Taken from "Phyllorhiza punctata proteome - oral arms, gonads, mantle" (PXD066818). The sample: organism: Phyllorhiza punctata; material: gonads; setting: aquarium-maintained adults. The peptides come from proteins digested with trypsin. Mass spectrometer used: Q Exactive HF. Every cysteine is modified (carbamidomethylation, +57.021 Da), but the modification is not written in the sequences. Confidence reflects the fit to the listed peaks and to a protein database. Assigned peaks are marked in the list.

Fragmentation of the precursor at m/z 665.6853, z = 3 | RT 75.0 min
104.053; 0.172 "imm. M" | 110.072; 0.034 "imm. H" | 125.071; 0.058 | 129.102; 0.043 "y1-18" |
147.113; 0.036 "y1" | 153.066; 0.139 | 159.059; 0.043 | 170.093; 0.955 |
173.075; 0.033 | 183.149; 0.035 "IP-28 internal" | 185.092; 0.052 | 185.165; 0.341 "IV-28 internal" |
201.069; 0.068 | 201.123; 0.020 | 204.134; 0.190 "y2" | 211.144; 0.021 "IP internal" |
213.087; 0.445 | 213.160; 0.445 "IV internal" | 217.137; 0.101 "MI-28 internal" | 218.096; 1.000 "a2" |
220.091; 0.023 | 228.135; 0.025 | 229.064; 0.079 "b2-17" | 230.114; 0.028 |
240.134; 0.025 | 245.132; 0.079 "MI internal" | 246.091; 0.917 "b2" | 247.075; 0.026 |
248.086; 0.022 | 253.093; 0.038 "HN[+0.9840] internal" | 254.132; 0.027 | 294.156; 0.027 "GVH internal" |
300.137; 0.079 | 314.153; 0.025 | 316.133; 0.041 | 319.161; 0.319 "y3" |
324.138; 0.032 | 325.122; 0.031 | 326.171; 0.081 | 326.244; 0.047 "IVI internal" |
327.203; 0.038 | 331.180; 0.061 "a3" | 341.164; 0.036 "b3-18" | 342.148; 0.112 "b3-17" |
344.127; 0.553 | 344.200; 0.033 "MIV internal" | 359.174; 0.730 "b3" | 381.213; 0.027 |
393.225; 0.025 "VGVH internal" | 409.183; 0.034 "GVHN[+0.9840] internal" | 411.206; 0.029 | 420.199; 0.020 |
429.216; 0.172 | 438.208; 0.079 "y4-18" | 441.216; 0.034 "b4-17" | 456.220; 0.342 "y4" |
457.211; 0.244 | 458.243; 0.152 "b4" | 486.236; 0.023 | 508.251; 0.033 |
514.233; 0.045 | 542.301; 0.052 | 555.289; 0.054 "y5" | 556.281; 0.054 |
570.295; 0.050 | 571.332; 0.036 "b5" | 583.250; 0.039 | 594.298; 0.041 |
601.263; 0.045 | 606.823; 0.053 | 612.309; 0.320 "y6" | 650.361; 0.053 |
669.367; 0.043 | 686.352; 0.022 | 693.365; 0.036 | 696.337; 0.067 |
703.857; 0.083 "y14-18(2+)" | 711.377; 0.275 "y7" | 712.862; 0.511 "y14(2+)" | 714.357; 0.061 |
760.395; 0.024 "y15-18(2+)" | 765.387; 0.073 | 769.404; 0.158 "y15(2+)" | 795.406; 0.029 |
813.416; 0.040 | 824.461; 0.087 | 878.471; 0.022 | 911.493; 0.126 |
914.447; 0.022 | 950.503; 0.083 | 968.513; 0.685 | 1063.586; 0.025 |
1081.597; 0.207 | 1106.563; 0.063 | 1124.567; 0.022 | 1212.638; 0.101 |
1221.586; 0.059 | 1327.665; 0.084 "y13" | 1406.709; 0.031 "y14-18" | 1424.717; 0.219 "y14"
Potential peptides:
1) NMIVIPEMIGSVVGVHN[+0.9840]GK [tentative, 60%]
2) NMIIVPEMIGSVVGVHN[+0.9840]GK [doubtful, 15%]